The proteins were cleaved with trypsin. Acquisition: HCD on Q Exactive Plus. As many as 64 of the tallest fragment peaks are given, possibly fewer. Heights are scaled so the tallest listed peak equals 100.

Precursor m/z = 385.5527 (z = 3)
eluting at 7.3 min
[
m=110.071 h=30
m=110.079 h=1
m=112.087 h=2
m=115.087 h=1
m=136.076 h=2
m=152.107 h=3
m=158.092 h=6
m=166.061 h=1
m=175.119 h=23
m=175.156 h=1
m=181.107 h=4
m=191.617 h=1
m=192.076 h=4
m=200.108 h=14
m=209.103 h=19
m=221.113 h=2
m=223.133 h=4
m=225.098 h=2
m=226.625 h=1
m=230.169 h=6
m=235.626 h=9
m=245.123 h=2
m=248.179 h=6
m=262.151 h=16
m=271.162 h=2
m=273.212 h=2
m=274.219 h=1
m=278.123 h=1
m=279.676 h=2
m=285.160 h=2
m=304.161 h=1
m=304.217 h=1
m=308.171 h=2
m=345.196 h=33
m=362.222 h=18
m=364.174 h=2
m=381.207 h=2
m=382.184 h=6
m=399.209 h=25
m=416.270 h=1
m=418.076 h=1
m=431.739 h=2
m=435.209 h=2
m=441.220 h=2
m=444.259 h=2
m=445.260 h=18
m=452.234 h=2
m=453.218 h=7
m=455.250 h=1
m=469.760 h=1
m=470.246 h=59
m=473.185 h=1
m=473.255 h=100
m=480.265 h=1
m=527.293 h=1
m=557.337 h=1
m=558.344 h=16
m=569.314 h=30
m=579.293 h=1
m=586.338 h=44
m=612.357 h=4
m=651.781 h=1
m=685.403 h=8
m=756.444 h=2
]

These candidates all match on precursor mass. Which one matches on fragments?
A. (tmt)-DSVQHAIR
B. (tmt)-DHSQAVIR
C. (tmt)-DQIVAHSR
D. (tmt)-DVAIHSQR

C

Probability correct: 0.99
Ions assigned:
ion	m/z
y1 +R	175.119
y2 +S	262.151
y3 +H	399.209
y3 2+	200.108
y4 +A	470.246
y4 2+	235.626
y5 +V	569.314
y5 2+	285.160
b1 +(tmt)-D	345.196
b2 +Q	473.255
b3 +I	586.338
b4 +V	685.403
b5 +A	756.444
y1-NH3	158.092
y2-NH3	245.123
y3-NH3	382.184
y4-H2O	452.234
y4-NH3	453.218
a2	445.260
a3	558.344
int. AH-CO	181.107
int. AH	209.103
int. HS	225.098
int. VAH	308.171
imm(H)	110.071
imm(R-NH3)	112.087
whole tag	230.169